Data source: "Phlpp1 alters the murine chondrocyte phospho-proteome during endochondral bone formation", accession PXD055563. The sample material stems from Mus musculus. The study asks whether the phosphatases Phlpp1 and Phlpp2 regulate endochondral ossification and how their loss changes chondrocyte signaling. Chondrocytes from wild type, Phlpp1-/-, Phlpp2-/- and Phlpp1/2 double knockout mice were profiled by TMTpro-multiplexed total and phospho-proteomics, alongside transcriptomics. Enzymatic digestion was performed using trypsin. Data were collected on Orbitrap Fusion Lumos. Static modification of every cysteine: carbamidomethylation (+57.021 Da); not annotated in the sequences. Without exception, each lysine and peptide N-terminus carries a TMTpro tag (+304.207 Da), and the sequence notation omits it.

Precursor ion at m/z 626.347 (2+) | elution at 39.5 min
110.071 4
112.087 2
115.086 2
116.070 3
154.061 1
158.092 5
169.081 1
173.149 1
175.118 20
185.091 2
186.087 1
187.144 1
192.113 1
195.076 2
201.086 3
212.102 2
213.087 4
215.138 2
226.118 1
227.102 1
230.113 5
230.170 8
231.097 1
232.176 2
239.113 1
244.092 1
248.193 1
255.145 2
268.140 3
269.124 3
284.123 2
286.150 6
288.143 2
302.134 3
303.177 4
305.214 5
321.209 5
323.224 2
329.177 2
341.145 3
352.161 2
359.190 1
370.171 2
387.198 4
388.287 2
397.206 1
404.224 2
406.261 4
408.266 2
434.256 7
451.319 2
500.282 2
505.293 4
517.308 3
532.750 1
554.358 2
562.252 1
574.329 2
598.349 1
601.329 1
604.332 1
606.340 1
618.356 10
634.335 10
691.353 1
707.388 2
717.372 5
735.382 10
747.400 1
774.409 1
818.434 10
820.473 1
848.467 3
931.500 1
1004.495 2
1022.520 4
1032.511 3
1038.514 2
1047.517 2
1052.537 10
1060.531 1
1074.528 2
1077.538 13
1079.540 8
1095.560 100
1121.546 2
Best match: EAETLTQR (very strong)
Mods: only the fixed ones
Molecular formula: C46[13C]7H91N13[15N]2O19
Calculated monoisotopic mass: 1250.6791 Da
Explained intensity: 34%
Cleavages seen: 7 of 7
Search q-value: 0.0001
Fragment ions: Imm-R-17 112.09; y1-17 158.09; y1 175.12; int. AET-18 284.12; y2-17 286.15; int. AET 302.13; y2 303.18; tag ion 305.21; y3-17 387.20; y3 404.22; a1 406.26; b1 434.26; y4-17 500.28; b2 505.29; y4 517.31; y5-17 601.33; a3 606.34; y5 618.36; b3 634.34; a4 707.39; b4-18 717.37; b4 735.38; y6 747.40; y7 818.43; a5 820.47; b5 848.47; b6-18 931.50